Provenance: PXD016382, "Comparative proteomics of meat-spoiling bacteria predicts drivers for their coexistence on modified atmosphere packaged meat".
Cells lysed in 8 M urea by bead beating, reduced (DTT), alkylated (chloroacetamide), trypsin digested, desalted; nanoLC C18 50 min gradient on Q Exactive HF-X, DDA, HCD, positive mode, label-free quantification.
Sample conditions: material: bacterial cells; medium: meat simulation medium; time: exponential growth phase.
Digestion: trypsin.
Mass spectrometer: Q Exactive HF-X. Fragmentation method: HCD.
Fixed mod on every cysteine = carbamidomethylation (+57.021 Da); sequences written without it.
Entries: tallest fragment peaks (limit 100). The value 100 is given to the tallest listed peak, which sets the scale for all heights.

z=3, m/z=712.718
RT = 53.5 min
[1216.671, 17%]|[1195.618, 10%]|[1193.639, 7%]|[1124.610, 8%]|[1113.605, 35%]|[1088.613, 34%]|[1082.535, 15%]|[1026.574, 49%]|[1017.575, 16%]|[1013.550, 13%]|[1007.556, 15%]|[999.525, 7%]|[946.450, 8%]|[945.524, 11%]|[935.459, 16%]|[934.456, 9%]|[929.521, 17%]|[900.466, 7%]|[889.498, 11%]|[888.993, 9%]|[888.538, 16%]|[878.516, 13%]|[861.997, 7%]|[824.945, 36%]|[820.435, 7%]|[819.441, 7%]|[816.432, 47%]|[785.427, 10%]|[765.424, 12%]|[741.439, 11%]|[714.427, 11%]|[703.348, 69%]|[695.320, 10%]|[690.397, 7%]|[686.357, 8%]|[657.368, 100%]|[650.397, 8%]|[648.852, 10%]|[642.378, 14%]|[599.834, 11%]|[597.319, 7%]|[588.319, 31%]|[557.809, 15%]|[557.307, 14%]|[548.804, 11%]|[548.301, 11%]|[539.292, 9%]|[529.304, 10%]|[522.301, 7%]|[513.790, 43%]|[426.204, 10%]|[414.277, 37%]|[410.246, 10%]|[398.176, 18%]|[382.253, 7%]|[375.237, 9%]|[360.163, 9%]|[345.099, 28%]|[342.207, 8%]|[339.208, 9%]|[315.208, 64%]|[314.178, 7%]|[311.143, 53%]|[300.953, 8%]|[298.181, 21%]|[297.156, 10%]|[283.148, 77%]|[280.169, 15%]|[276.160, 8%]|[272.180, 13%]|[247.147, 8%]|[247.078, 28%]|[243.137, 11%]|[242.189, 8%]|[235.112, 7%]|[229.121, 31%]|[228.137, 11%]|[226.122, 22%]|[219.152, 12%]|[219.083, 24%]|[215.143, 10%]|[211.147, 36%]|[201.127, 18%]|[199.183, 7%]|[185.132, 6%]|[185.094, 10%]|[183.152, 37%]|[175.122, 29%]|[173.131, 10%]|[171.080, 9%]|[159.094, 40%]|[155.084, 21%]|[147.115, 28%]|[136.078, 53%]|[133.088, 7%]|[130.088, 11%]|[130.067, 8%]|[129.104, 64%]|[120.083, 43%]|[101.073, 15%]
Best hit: DMIKPGVTTWEIDKFVEK (0.99)
Bond coverage: 11 of 17 | Source protein: Methionine aminopeptidase (mapA, A0A2X0QEF2) | Location: 32-49 | Organism: Brochothrix thermosphacta | Observed mass: 2135.132 Da
Ion assignments: 147.12 y1, 276.16 y2, 522.30 y4, 650.40 y5, 765.42 y6, 878.52 y7, 1007.56 y8, 1193.64 y9, 597.32 y9++, 824.95 y14++, 888.99 y15++, 247.08 b2, 360.16 b3, 686.36 b12++, 129.10 y1-H2O, 130.09 y1-NH3, 588.32 y9-H2O++, 816.43 y14-NH3++, 219.08 a2, 382.25 int. KPGV, 120.08 immonium F, 159.09 immonium W, 889.50 y15++ 13C